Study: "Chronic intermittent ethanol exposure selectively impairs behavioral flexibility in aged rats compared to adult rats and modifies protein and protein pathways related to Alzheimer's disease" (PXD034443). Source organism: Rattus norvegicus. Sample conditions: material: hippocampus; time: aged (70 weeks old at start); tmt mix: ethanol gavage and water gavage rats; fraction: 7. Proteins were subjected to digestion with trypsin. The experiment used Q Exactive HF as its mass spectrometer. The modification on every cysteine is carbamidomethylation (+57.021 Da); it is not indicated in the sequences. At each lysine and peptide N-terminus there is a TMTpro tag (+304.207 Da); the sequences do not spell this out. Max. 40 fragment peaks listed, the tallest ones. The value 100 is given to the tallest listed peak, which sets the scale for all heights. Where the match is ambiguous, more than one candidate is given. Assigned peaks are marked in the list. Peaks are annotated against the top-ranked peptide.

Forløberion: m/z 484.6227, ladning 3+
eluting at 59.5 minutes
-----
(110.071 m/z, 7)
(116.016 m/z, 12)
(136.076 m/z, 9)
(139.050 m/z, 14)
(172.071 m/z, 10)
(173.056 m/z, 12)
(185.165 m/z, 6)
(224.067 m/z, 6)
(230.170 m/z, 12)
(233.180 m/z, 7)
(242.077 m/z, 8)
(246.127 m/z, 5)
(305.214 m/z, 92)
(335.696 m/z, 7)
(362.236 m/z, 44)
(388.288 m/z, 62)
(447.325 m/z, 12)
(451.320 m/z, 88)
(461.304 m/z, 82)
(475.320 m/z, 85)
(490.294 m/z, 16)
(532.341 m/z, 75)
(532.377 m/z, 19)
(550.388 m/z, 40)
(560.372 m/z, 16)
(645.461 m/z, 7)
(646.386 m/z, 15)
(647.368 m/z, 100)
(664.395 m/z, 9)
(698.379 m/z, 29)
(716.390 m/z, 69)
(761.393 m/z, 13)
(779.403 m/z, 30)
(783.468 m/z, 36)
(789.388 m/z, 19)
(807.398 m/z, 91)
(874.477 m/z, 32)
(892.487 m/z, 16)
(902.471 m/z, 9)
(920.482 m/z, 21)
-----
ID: no peptide assigned
Neutral mass: 1450.846 Da